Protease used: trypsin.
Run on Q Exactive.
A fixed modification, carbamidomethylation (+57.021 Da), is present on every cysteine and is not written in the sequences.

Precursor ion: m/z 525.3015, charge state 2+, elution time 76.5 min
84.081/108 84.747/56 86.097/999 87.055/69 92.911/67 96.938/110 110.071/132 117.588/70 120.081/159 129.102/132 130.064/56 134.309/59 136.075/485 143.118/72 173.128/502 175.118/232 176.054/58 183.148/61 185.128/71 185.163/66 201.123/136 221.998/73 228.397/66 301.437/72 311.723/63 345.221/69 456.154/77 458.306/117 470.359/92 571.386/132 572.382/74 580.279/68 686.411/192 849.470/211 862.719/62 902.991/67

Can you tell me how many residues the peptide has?
9 residues.

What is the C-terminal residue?
R, arginine.

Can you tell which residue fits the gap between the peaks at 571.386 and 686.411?
With a residue mass of 115.027, aspartate (D) matches the gap of 115.025.

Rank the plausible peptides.
SLYDLIAVR
P(correct): 0.99
Alternatives: none found

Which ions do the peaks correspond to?
86.097	L/I immonium
136.075	Y immonium
173.128	a2
175.118	y1
185.128	int. IA
201.123	b2
345.221	y3
458.306	y4
571.386	y5
686.411	y6
849.470	y7

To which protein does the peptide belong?
Glycosyl transferase, family 2 (NITMOv2_4432, A0A0K2GJK4), residues 222 to 230.

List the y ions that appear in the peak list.
y1, y3, y4, y5, y6 and y7.